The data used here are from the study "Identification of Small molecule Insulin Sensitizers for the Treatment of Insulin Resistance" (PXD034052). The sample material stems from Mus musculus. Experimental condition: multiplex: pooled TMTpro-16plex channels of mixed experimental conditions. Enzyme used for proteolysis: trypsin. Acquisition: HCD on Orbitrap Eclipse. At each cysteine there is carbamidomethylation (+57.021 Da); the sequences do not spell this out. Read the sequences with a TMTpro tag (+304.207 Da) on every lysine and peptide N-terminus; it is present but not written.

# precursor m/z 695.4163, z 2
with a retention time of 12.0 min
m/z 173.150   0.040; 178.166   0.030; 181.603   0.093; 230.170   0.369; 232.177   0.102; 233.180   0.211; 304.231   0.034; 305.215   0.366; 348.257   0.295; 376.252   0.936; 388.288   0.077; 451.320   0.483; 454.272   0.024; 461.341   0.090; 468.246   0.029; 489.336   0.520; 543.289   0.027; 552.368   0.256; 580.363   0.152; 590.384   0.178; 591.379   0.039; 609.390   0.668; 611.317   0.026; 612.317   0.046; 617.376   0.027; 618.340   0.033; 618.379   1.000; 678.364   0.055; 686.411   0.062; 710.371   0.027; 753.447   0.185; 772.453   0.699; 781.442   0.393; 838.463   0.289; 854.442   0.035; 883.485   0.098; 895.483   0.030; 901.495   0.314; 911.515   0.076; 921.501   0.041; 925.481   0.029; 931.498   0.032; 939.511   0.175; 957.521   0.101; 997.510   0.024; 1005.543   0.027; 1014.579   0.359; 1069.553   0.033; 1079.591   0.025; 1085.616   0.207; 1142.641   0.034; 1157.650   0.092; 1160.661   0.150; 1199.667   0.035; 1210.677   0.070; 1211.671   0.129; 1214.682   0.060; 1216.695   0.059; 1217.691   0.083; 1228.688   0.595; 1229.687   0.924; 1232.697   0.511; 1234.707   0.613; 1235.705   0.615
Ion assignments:
tag ion 305.215
a1 348.257
b1 376.252
y1 451.320
a2 461.341
b2 489.336
y2 552.368
a3 590.384
y3-H2O 591.379
y3 609.390
b3 618.379
precursor-H2O++ 686.411
a4 753.447
y4 772.453
b4 781.442
b5 838.463
y5-H2O 883.485
y5 901.495
a6 911.515
b6-H2O 921.501
b6 939.511
y6 1014.579
Proposed peptide: ALEYGTK
Confidence: 99%
PTMs: only the fixed ones | Formula: C51[13C]14H106N10[15N]4O18 | Calculated mass: 1388.8161 Da | Mass error: +1.4 ppm | Intensity explained: 56% | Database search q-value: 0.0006 | Taxon: Mus musculus | Precursor neutral mass: 1388.818 Da | Peptide ends: one end was not made by the enzyme | Order not fixed by the main ion series: none